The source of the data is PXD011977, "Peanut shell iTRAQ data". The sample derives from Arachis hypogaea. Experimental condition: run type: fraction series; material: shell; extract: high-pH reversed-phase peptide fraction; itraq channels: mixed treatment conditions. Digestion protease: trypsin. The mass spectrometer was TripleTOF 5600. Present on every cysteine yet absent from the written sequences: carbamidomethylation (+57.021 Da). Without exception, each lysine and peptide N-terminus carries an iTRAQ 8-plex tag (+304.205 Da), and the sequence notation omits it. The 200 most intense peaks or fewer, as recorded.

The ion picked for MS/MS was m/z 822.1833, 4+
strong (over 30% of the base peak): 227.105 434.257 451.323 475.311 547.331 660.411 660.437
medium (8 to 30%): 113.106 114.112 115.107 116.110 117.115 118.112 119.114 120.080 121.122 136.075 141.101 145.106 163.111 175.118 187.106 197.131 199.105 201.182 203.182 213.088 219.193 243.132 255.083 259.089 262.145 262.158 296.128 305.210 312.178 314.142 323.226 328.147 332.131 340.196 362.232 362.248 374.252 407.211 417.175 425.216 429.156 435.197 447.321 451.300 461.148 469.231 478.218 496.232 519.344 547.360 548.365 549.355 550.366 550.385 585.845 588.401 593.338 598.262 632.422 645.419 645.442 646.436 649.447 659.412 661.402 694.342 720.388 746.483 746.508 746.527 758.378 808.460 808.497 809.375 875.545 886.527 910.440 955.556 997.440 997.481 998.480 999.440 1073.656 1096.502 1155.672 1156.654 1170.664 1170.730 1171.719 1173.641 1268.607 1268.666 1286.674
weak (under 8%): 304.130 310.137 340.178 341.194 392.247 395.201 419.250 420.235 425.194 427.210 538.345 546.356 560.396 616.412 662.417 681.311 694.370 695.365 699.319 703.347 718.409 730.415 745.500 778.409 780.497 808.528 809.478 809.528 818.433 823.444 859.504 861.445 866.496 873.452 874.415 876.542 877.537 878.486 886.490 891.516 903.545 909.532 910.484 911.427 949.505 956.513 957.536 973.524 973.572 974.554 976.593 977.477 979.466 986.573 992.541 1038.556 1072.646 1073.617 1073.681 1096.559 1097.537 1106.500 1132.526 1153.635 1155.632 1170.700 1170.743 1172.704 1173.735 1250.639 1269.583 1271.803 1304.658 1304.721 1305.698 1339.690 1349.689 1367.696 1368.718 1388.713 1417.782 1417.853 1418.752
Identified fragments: 451.323: y1, 550.385: y2, 649.447: y3, 746.508: y4, 875.545: y5, 976.593: y6, 1073.656: y7, 1170.730: y8, 585.845: y8^2, 886.490: y13^2, 434.257: b1, 547.331: b2, 660.411: b3, 886.527: b5, 973.524: b6, 1072.646: b7, 1173.641: b8, 1304.721: b9, 1417.782: b10, 1153.635: y8-NH3, 1304.658: y21-H2O^2, 955.556: b6-H2O, 1155.672: b8-H2O, 1286.674: b9-H2O, 519.344: a2, 632.422: a3, 310.137: int(ETP-H2O), 328.147: int(ETP), 469.231: int(PELE), 598.262: int(PELEE), 699.319: int(PELEET), 305.210: cleaved tag, 113.106: tag reporter, 114.112: tag reporter, 115.107: tag reporter, 116.110: tag reporter, 117.115: tag reporter, 118.112: tag reporter, 119.114: tag reporter, 121.122: tag reporter, 876.542: y5 13C, 1171.719: y8 13C, 1172.704: y8 13C2
Likeliest peptide: ELIPESVTMIPELEETPPTEPVVK
Match probability: 99%
Modified residues: only the fixed ones
Molecular formula: C134[13C]14H245N31[15N]2O47S
Bond coverage: 18 of 23
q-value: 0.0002
Species: Arachis hypogaea
Neutral mass: 3284.704 Da
Order not shown by the fragments: P4-E5, E12-T16
Another precursor seems to contribute: GILGYTEDDVVSTDFLGDSR, 3+, precursor 821.72. Ions: 175.118: y1, 475.311: b2, 588.401: b3, 645.419: b4, 694.342: y6, 809.375: y7, 909.532: b6, 1367.696: b10